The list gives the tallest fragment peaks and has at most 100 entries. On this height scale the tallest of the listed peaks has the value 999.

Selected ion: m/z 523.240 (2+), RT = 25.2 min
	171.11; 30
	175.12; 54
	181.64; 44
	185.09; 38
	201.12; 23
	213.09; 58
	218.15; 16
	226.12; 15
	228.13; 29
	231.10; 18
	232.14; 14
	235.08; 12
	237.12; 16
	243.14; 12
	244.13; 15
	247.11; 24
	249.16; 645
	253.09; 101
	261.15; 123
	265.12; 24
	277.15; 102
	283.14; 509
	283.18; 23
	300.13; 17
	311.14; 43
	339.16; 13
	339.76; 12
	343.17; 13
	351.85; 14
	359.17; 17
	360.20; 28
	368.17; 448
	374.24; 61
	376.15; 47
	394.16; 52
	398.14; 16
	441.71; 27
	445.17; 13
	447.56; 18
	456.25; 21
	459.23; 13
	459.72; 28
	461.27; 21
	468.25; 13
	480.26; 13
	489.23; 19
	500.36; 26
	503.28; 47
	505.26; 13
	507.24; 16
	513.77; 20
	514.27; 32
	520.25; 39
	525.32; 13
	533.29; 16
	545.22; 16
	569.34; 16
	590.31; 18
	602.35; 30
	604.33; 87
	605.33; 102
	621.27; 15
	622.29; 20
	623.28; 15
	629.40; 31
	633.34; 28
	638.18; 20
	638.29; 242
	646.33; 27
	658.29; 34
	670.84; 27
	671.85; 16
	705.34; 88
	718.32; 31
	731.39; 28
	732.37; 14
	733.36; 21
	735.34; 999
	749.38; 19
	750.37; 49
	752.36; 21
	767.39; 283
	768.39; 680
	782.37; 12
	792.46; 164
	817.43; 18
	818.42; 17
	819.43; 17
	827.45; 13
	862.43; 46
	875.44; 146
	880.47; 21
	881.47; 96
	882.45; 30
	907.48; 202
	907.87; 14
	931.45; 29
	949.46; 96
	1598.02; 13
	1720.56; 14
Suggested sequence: YFPDYQGR, 0.99
Monoisotopic mass: 1044.4665 Da
Share of listed intensity explained: 35%
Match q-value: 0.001
Protein's organism: Saccharomyces cerevisiae
Measured neutral mass: 1044.465 Da
Residues the ladder does not order: D4-Y5
What each peak is: 735.34: y6, 283.14: a2, 368.17: y6^2, 638.29: y5, 175.12: y1, 376.15: int PDY, 311.14: b2, 718.32: y6-17, 360.20: y3, 441.71: y7^2, 359.17: y6-18^2, 232.14: y2, 343.17: y3-17
Likely co-fragmented peptide: YIYTELNK/2 at m/z 522.27, with 261.15: y2, 277.15: b2, 374.24: y3, 503.28: y4, 604.33: y5, 767.39: y6, 880.47: y7

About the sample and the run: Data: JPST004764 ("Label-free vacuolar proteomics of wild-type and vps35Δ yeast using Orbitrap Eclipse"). The sample comes from Saccharomyces cerevisiae. Conditions of this sample: strain: BY4741; material: isolated vacuoles; genotype: vps35 deletion; time: stationary phase. The sample was digested using trypsin. Fragmentation: HCD; instrument: Orbitrap Eclipse.